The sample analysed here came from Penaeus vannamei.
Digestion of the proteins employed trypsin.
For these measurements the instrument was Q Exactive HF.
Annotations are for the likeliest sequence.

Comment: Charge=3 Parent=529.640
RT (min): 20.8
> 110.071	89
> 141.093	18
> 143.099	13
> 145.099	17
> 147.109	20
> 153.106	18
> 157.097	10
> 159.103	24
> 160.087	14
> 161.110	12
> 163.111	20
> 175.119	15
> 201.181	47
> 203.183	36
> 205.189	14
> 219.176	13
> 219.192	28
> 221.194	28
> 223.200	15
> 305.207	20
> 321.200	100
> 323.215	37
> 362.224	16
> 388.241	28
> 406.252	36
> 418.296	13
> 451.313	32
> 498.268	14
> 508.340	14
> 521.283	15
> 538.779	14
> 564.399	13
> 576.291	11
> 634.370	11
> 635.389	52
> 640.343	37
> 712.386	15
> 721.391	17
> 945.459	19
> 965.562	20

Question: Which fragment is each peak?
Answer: H immonium at 110.071; y1 at 451.313; b2 at 521.283; y2 at 564.399; b3 at 634.370

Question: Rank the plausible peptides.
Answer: (+304.21)-SEIHDHLK(+304.21) - probable, 90%

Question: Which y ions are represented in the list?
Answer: y1 and y2.

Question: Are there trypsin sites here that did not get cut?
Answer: None present.